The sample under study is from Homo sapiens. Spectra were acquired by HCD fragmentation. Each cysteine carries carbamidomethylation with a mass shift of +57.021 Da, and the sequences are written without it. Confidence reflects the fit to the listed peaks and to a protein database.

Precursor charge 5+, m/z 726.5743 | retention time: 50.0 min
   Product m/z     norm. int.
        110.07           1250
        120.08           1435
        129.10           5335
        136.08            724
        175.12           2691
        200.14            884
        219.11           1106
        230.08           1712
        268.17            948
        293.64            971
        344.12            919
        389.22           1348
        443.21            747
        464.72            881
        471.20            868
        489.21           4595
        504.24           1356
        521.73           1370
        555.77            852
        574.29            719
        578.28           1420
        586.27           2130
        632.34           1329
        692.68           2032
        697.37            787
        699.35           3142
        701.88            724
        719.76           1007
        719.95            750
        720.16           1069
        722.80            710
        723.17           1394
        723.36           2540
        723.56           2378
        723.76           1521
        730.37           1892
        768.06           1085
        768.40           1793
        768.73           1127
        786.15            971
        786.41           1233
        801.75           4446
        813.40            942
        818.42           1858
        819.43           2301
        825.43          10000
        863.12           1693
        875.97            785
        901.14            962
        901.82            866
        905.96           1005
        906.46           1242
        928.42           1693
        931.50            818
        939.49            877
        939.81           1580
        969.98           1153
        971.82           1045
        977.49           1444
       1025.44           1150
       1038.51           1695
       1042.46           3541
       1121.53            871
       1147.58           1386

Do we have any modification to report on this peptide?
None.

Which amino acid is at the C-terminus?
R, arginine.

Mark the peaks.
mz,ion
175.12,y(1) +R
389.22,y(3) +VD
504.24,y(4) +D
632.34,y(5) +K
818.42,y(6) +W
931.50,y(7) +L
1147.58,y(9) +SE
574.29,y(9)²⁺
697.37,y(11)²⁺ +FV
905.96,y(15)²⁺
969.98,y(16)²⁺ +Q
1038.51,y(17)²⁺ +H
692.68,y(17)³⁺
730.37,y(18)³⁺ +L
768.06,y(19)³⁺ +L
801.75,y(20)³⁺ +T
825.43,y(21)³⁺ +A
863.12,y(22)³⁺ +I
901.14,y(23)³⁺ +N
939.49,y(24)³⁺ +D
977.49,y(25)³⁺ +N
489.21,b(4)
586.27,b(5) +P
293.64,b(5)²⁺
699.35,b(6) +L
813.40,b(7) +N
928.42,b(8) +D
464.72,b(8)²⁺
1042.46,b(9) +N
521.73,b(9)²⁺
578.28,b(10)²⁺ +I
471.20,b(4)-H2O
1025.44,b(9)-NH3
768.40,b(14)-H2O²⁺
723.17,precursor-NH3⁵⁺
230.08,int. ND
344.12,int. NDN
110.07,immonium H
120.08,immonium F
906.46,y(15)²⁺ isotope

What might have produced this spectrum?
KNMDPLNDNIATLLHQSSDKFVSELWKDVDR (0.90)

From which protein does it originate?
Myosin-9 (MYH9, P35579), residues 587 to 617.

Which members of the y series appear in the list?
y1, y3, y4, y5, y6, y7, y9, y11, y15, y16, y17, y18, y19, y20, y21, y22, y23, y24 and y25.